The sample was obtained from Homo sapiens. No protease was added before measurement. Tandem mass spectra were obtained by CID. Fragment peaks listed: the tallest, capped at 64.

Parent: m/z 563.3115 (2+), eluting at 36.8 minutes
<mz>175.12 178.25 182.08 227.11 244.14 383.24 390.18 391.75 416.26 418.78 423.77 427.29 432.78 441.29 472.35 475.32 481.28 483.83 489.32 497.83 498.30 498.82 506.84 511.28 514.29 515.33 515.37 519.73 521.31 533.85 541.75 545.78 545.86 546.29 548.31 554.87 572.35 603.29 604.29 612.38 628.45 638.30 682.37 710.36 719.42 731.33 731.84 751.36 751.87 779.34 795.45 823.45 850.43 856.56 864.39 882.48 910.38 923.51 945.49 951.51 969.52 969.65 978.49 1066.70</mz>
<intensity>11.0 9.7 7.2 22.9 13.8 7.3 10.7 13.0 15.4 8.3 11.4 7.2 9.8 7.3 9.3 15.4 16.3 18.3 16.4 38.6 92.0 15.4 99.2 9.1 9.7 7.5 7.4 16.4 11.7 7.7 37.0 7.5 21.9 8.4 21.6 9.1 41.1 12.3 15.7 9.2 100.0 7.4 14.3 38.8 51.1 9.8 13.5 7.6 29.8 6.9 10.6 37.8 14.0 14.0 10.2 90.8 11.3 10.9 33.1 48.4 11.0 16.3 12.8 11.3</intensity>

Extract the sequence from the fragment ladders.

The neutral mass is 1124.608 Da for the 2+ precursor at m/z 563.3115.

Here is the y series, read from the C-terminus and starting from water plus a proton (19.018):
y1 175.12: +156.10 = R
y3 416.26: +241.14 = a gap that fits L/I + Q (order open)
y4 515.33: +99.07 = V
y5 572.35: +57.02 = G
y6 719.42: +147.07 = F
y7 882.48: +163.06 = Y
Subtract the last y ion from the whole peptide (MH+): 243.14 = a gap that fits D + K, or R + S (order open)

From a start of one proton (1.007), the b ions read from the N-terminal end:
b2 244.14: +243.13 = a gap that fits D + K, or R + S (order open)
b(n) 710.36: +466.22 = a gap (residues unknown)
b(n) 823.45: +113.09 = L/I
b(n) 951.51: +128.06 = Q
MH+ minus water minus the last b ion: 156.10 = R

That gives <243.13>YFGVLQR; these steps do not settle the rest. Any L could be I.

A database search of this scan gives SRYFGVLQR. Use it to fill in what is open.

The gap of 243.13 is SR, calculated 243.133.
Total: 1124.609 Da calculated, 1124.608 Da from the precursor.

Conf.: confident, 99%
Explained peaks:
* 498.30 = y4-NH3
* 882.48 = y7
* 719.42 = y6
* 951.51 = b8
* 572.35 = y5
* 710.36 = b6
* 823.45 = b7
* 227.11 = b2-NH3
* 416.26 = y3
* 682.37 = a6
* 244.14 = b2
* 175.12 = y1
* 923.51 = a8
* 390.18 = b3-NH3
* 795.45 = a7
* 511.28 = y8-NH3^2+
* 515.33 = y4